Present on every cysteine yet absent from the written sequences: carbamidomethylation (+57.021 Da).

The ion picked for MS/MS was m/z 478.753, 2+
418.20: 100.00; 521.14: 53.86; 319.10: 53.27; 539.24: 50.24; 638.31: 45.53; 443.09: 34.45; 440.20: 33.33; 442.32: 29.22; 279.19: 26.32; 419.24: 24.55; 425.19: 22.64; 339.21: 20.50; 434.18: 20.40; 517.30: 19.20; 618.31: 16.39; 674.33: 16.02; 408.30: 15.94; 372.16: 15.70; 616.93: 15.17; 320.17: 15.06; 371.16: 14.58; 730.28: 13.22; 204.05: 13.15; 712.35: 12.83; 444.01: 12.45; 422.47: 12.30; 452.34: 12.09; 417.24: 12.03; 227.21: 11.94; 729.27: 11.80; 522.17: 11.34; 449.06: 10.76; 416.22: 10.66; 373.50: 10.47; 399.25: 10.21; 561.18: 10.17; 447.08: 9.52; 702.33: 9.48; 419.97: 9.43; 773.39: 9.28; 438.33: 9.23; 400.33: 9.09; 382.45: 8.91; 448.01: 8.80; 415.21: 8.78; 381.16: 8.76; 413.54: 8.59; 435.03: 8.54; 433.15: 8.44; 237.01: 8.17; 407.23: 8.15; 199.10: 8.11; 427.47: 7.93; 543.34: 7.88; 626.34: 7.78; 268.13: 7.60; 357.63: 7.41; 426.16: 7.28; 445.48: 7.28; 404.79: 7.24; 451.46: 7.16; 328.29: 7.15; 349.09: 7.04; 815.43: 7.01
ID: (-17.03)-QVQTVVDGK [secure]
Chemical formula: C41H69N11O15; Share of listed intensity explained: 41%; Cleavages seen: 5 of 8; Organism: Pseudomonas putida; Precursor neutral mass: 955.491 Da
Fragment assignments: y2 204.05; y3 319.10; b3 339.21; y4 418.20; y4 13C 419.24; b4 440.20; y5 517.30; b5-H2O 521.14; b5 539.24; y6 618.31; b6 638.31

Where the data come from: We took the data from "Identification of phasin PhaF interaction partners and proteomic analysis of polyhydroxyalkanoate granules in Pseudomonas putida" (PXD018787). The specimen is from Pseudomonas putida KT2440. Sample details: strain: KT2440; material: PHA granules; medium: M63 nitrogen-limited minimal medium with 15 mM sodium octanoate; time: 24 hours; extract: glycerol gradient granule isolation. Digestion enzyme: trypsin. Run on LTQ Orbitrap Velos, fragmented with CID. Fragment tolerance: 0.5 m/z.